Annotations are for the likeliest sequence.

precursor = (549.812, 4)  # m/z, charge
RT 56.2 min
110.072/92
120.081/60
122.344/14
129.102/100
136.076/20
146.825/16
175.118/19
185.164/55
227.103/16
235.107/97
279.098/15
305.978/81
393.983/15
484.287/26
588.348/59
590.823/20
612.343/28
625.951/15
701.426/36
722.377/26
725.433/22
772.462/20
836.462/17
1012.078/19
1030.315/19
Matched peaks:
y1 +R 175.118
y5 588.348
y6 +L 701.426
y10++ 590.823
b4 484.287
b5 +Q 612.343
b6 +L 725.433
Imm-H 110.072
Imm-Y 136.076
Plausible peptides:
1. LRVDQLKYDVQHLQTALR [high, 90%]
Calculated mass: 2195.2175 Da; Matched intensity: 35%; Bond coverage: 7 of 17; Protein: Golgi SNAP receptor complex member 2 (GOSR2, O14653); Residues: 68-85; Organism: Homo sapiens; Stretches of unproven order: L1-D4, K7-Y8, D9-H12, Q14-L17

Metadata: Sampled organism(s): Homo sapiens. Conditions of this sample: run type: fraction series; material: kidney cortex biopsy, pooled; fraction: gel slice 19. The protease here was trypsin. The mass spectrometer used for acquisition was Q Exactive HF.